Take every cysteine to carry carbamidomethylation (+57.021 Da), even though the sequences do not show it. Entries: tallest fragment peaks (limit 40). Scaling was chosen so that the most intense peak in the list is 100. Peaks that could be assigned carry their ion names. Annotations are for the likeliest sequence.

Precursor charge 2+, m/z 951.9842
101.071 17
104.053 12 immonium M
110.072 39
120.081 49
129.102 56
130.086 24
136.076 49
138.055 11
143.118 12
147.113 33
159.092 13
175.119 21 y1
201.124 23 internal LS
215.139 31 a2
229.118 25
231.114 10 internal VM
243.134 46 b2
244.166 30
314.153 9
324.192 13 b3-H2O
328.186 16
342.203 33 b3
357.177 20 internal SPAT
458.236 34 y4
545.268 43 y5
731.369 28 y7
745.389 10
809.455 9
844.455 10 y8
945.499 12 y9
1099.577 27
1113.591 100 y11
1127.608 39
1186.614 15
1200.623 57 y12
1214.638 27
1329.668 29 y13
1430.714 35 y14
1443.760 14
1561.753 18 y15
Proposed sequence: EIVMTQ(deam)SPATLSVSPGER
Probability correct: 99%
Not ruled out: none found
PTMs: deamidation on Q6
Chemical formula: C80H135N21O30S
Theoretical neutral mass: 1901.9404 Da
Explained intensity: 52%
Measured neutral mass: 1901.954 Da

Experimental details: Sample: Homo sapiens. Sample conditions: material: blood plasma; clinical group: obesity; extract: undepleted plasma digest. MS2 fragmentation method: HCD.